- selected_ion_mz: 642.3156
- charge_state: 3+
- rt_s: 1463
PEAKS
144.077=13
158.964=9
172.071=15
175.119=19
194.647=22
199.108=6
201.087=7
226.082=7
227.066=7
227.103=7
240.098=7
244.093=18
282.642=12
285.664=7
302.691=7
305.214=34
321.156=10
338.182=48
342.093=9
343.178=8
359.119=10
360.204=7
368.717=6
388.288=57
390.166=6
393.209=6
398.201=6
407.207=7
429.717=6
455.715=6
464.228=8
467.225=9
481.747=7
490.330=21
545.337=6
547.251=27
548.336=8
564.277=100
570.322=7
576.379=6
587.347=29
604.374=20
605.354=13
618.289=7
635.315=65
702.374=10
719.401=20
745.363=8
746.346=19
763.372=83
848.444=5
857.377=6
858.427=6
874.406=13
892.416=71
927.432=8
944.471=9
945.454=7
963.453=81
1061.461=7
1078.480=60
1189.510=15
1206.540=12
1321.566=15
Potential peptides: {"NGK(+304.21)DQDAEQAPEYR": "99%"}
Chemical formula: C74[13C]7H126N22[15N]2O30
Calculated monoisotopic mass: 1923.9247 Da
Error: +0.1 ppm
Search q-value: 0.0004
Organism: Rattus norvegicus
Residues whose order the peaks leave open: N1-G2
Assignments: 144.077 (a2), 172.071 (b2), 175.119 (y1), 199.108 (int PE-CO), 201.087 (int AE), 227.103 (int PE), 244.093 (int DQ), 282.642 (y4^2), 302.691 (b3^2), 305.214 (tag ion), 321.156 (y2-NH3), 338.182 (y2), 359.119 (int DQD), 360.204 (b4^2), 390.166 (int PEY), 467.225 (y3), 481.747 (b6^2), 490.330 (int GK(+304.21)), 547.251 (y4-NH3), 548.336 (int K(+304.21)D), 564.277 (y4), 576.379 (a3), 587.347 (b3-NH3), 604.374 (b3), 605.354 (int GK(+304.21)D), 618.289 (y5-NH3), 635.315 (y5), 702.374 (b4-NH3), 719.401 (b4), 745.363 (y6-H2O), 746.346 (y6-NH3), 763.372 (y6), 874.406 (y7-H2O), 892.416 (y7), 944.471 (b6-H2O), 945.454 (b6-NH3), 963.453 (y8), 1061.461 (y9-NH3), 1078.480 (y9), 1189.510 (y10-NH3), 1206.540 (y10), 1321.566 (y11)

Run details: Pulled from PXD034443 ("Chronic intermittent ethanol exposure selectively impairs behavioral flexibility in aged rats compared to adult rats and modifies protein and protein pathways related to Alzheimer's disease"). Taxonomy: Rattus norvegicus. Sample details: material: hippocampus; time: young adult (8 weeks old at start); tmt mix: ethanol gavage and water gavage rats; fraction: 23. For digestion, trypsin was used. The instrument used was Q Exactive HF.